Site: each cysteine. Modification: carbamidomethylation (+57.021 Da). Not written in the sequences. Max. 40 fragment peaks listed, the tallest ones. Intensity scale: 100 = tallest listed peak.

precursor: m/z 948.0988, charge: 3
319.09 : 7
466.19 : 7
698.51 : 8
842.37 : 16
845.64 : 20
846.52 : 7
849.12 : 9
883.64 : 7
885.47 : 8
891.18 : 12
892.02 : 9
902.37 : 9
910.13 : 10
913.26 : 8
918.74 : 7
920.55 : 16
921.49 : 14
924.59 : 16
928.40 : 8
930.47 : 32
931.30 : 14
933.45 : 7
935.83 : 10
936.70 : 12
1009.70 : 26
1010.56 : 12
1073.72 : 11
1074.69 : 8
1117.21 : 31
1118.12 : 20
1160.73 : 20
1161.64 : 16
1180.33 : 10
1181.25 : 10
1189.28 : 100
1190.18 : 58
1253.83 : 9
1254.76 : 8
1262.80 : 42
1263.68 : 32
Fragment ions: y8 at 924.59; y12 2+ at 698.51; y14 2+ at 845.64; y17 2+ at 1009.70; y18 2+ at 1073.72; y19 2+ at 1117.21; y20 2+ at 1160.73; y21 2+ at 1189.28; y22 2+ at 1262.80; y22 3+ at 842.37; y23 3+ at 891.18; b2 at 319.09; b3 at 466.19; y22-H2O 2+ at 1253.83; b8-H2O at 920.55
Plausible peptides:
- (ac)-EFFGSSQLSQFM(ox)DQNNPLSEITHK (0.35)
Neutral mass: 2841.275 Da

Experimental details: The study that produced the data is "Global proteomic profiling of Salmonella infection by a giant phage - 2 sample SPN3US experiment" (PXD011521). Cleaved with trypsin. The mass spectrometer used for acquisition was LTQ Orbitrap Velos. MS2 resolution: low (0.5 m/z tolerance).